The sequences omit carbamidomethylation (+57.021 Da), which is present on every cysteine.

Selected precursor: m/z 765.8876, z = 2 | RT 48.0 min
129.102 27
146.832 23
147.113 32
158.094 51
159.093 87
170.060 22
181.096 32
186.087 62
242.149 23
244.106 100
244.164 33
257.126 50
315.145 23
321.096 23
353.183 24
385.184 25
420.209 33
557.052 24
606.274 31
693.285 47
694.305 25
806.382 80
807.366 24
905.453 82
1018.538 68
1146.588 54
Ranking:
* NAAQQLVLSADNMR - confident, 99%
Modifications: none | Formula: C62H107N21O22S | Error: -0.9 ppm | Share of listed intensity explained: 55% | Backbone bonds with an ion: 9 of 13 | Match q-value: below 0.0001 | Precursor neutral mass: 1529.761 Da | Order not shown by the fragments: N1-A2, A10-D11, N12-R14
Annotated peaks: 420.209 y3 +NMR | 606.274 y5 +AD | 693.285 y6 +S | 806.382 y7 +L | 905.453 y8 +V | 1018.538 y9 +L | 1146.588 y10 +Q | 186.087 b2 +NA | 257.126 b3 +A | 385.184 b4 +Q | 158.094 a2 | 242.149 internal QL

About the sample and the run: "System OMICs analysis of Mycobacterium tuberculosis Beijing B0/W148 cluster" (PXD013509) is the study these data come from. Sample origin: Mycobacterium tuberculosis. Sample details: material: cells; medium: Middlebrook 7H9 with OADC; extract: whole-cell lysate, in-gel trypsin digest. The proteins underwent trypsin digestion. The mass spectrometer was Q Exactive.